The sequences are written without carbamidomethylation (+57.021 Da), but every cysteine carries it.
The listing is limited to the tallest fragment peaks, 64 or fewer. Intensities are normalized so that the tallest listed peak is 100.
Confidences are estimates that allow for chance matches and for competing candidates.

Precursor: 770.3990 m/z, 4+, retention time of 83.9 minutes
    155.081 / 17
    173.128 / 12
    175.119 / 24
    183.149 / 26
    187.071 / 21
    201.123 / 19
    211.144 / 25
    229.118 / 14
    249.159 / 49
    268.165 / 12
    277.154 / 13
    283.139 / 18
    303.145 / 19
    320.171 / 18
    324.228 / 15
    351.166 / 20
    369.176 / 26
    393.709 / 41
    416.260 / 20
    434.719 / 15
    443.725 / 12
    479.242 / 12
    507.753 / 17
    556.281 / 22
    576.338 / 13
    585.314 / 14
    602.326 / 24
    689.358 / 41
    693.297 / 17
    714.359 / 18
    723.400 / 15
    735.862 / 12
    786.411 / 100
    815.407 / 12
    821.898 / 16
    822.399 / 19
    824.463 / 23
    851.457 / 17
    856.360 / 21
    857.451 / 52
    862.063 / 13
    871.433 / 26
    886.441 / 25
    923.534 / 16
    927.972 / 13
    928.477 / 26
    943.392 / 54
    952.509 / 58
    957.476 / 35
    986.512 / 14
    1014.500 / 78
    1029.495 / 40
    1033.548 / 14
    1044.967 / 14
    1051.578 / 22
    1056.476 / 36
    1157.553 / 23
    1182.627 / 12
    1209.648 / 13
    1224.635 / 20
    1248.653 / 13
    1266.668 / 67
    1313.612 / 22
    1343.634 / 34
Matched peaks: {"155.081": "int GP", "175.119": "y1", "183.149": "int PL-CO", "187.071": "int DA", "211.144": "int PL", "268.165": "int GPL", "303.145": "b2-NH3", "320.171": "b2", "324.228": "int PLL", "393.709": "y8²⁺", "416.260": "y4", "434.719": "b8-H2O²⁺", "443.725": "b8²⁺", "479.242": "b9²⁺", "507.753": "b10²⁺", "556.281": "b11²⁺", "585.314": "b5", "602.326": "y6", "689.358": "y7", "714.359": "b6", "786.411": "y8", "815.407": "b7", "821.898": "y16²⁺", "822.399": "y16²⁺ 13C", "857.451": "y9", "871.433": "y17²⁺", "886.441": "b8", "927.972": "y18²⁺", "928.477": "y18²⁺ 13C", "952.509": "b18-H2O²⁺", "957.476": "b9", "1014.500": "b10", "1029.495": "y11", "1157.553": "y12", "1224.635": "b12", "1343.634": "y13"}
Candidate sequences: {"YRPPAETAAGPLLVNGKWQGDAPSGEAAVR": "high"}
Modifications: none
Molecular formula: C136H212N40O42
Calculated monoisotopic mass: 3077.5683 Da
Precursor error: -0.5 ppm
Intensity explained: 62%
Bonds covered: 20 of 29
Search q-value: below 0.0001
From protein: Propionyl-CoA carboxylase alpha chain (pccA, Q5LUF3)
Residues the ladder does not order: Y1-R2, P3-A5, N15-K17, G20-D21, G25-E26, A27-V29

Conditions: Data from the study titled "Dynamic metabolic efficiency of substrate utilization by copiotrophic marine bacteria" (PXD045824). Species listed for the study: Alteromonas macleodii and Ruegeria pomeroyi DSS-3. Sample conditions: strain: DSS-3; material: cells; medium: glucose + acetate. The proteins were cleaved with trypsin. Note that the instrument was Orbitrap Fusion.